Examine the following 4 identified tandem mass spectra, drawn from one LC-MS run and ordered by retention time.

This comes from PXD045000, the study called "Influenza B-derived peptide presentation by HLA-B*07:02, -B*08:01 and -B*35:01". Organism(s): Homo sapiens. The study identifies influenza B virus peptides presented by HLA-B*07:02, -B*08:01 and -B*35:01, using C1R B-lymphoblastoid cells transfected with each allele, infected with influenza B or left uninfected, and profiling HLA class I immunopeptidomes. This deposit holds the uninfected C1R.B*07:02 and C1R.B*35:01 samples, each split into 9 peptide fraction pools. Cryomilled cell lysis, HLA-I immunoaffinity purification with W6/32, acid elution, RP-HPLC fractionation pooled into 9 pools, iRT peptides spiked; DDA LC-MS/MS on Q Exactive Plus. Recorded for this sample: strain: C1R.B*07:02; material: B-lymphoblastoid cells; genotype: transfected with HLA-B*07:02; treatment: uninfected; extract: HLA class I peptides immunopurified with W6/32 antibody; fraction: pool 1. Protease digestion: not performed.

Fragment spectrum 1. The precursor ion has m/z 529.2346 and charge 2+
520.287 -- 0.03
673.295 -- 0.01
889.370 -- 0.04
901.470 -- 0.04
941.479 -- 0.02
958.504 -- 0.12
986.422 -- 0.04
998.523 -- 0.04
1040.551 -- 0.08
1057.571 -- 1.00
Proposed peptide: APSEAGLHEM[+15.9949]
Confidence: probable, 90%
Alternatives: n/a
Formula: C43H68N12O17S | Calculated monoisotopic mass: 1056.4546 Da | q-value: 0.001 | Order not fixed by the main ion series: S3-E4, A5-M10
Fragment matches:
- y6+, 673.30
- y8+, 889.37
- y9+, 986.42

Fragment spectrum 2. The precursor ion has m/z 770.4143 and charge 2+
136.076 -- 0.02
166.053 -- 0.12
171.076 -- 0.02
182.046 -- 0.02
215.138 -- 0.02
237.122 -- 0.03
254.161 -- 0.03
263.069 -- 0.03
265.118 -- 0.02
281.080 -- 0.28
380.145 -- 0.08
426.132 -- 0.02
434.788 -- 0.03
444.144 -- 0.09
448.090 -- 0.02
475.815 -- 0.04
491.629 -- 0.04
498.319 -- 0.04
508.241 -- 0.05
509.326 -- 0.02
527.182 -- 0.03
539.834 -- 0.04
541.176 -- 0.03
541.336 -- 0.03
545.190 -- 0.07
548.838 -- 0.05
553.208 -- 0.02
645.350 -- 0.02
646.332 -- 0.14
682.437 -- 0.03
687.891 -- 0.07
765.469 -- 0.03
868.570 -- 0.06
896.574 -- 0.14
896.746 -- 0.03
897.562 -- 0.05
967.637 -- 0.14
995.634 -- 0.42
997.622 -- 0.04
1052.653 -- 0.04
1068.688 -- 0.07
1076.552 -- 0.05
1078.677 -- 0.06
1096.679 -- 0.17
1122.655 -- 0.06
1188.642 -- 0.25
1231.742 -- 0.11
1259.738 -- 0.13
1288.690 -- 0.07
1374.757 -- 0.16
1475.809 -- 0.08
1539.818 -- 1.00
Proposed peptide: LRKGINTLVTYDM[+15.9949]
Confidence: confident, 98%
Alternatives: n/a
Formula: C67H114N18O21S | Calculated monoisotopic mass: 1538.8127 Da | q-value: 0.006 | Order not fixed by the main ion series: L1-N6, T7-L8
Fragment matches:
- immonium Y, 136.08
- y1+, 166.05
- TL internal, 215.14
- TY-CO internal, 237.12
- y2-H2O+, 263.07
- TY internal, 265.12
- y2+, 281.08
- y3-CH4SO+, 380.15
- y3-H2O+, 426.13
- y3+, 444.14
- b9++, 498.32
- y4-H2O+, 527.18
- b10-H2O++, 539.83
- y4+, 545.19
- b10++, 548.84
- b6+, 682.44
- b12++, 687.89
- b7-H2O+, 765.47
- a8+, 868.57
- b8+, 896.57
- a9+, 967.64
- b9+, 995.63
- a10+, 1068.69
- b10-H2O+, 1078.68
- b10+, 1096.68
- a11+, 1231.74
- b11+, 1259.74
- b12+, 1374.76
- precursor+, 1539.82

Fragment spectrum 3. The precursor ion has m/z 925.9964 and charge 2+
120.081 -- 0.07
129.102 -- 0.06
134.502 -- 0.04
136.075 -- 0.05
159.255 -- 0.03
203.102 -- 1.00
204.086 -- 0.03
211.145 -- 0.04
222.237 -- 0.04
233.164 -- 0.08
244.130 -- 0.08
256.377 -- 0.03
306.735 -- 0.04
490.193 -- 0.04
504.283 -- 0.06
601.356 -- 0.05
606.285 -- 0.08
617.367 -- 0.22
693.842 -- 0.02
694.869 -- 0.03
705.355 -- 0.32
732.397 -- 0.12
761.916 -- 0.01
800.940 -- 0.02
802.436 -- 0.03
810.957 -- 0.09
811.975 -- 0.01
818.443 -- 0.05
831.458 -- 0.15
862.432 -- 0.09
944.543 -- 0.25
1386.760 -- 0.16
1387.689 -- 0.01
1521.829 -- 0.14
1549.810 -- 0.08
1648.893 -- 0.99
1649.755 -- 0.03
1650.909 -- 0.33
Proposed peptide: FLDKIDVIKQADYVPS
Confidence: confident, 99%
Alternatives: n/a
Formula: C86H135N19O26 | Calculated monoisotopic mass: 1849.9826 Da | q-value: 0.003 | Order not fixed by the main ion series: F1-K4, K9-D12, P15-S16
Fragment matches:
- immonium F, 120.08
- immonium Y, 136.08
- y2+, 203.10
- a2+, 233.16
- DK internal, 244.13
- b4+, 504.28
- b5+, 617.37
- b6+, 732.40
- b7+, 831.46
- b8+, 944.54
- b12+, 1386.76
- a13+, 1521.83
- b13+, 1549.81
- b14+, 1648.89

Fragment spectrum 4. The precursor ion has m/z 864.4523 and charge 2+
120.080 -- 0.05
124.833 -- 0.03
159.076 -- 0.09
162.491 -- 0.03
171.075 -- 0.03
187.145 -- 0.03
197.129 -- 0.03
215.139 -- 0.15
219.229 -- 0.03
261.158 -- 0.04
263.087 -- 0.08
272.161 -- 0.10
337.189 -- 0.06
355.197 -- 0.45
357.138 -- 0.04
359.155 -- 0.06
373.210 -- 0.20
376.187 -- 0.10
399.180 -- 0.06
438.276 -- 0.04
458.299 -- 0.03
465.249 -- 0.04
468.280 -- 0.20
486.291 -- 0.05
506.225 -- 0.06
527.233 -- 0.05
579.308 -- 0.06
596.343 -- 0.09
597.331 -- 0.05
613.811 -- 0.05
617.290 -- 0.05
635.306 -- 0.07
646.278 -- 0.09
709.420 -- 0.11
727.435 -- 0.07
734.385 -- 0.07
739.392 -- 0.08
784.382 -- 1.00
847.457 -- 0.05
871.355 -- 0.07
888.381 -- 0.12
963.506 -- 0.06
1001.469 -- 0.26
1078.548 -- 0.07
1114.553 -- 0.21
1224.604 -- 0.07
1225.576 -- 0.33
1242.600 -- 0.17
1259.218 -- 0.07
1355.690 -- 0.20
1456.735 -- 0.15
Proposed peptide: SALTIQLIQNHFVDE
Confidence: confident, 99%
Alternatives: n/a
Formula: C77H122N20O25 | Calculated monoisotopic mass: 1726.8890 Da | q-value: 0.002 | Order not fixed by the main ion series: S1-A2, Q9-N10, H11-V13, D14-E15
Fragment matches:
- immonium F, 120.08
- b2+, 159.08
- LT-CO internal, 187.15
- LT-H2O internal, 197.13
- LT internal, 215.14
- y2+, 263.09
- b3+, 272.16
- b4-H2O+, 355.20
- b4+, 373.21
- NHF internal, 399.18
- a5+, 458.30
- b5-H2O+, 468.28
- b5+, 486.29
- QNHF internal, 527.23
- b6-H2O+, 596.34
- b6-NH3+, 597.33
- y5+, 646.28
- b7-H2O+, 709.42
- b7+, 727.44
- y7-NH3+, 871.36
- y7+, 888.38
- y8+, 1001.47
- y9+, 1114.55
- y10-H2O+, 1224.60
- y10-NH3+, 1225.58
- y10+, 1242.60
- y11+, 1355.69
- y12+, 1456.74